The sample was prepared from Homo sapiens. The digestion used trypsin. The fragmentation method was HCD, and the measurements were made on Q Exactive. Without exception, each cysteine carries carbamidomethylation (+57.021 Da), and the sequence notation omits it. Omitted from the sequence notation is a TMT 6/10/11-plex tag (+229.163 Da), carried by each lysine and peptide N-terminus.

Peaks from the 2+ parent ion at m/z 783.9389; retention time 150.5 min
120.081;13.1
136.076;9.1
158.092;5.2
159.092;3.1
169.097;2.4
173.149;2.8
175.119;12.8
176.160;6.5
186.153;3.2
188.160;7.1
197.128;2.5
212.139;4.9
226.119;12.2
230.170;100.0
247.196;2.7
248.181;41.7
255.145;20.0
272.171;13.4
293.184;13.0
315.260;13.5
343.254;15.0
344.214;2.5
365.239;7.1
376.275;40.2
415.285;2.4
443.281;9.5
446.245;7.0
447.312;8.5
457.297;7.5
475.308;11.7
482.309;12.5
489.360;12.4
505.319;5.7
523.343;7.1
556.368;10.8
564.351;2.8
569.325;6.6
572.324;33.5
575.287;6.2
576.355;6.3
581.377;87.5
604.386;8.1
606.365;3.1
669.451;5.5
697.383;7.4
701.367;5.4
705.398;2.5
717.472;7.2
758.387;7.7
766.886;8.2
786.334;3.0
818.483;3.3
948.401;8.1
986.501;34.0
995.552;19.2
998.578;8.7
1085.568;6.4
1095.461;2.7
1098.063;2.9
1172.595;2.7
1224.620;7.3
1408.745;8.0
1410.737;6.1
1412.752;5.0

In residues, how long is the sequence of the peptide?
13 residues.

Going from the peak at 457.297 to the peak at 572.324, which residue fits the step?
For a gap of 115.027, the match is asparagine (N) with deamidation, with residue mass 115.027.

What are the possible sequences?
IGGN[+0.9840]EGIDVPIPR
Probability correct: 99%

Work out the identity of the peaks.
y1-NH3: 158.09
y1: 175.12
whole tag: 230.17
y2-NH3: 255.15
y2: 272.17
a1: 315.26
b1: 343.25
b3: 457.30
y4: 482.31
y5-NH3: 564.35
b4: 572.32
y5: 581.38
b5: 701.37
b6: 758.39
b8: 986.50
y9: 995.55
b9: 1085.57
y12: 1224.62

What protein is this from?
Far upstream element-binding protein 1 (FUBP1, Q96AE4), residues 272 to 284.

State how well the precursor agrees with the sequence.
Theory gives m/z 783.9381; the error is then +1.0 ppm.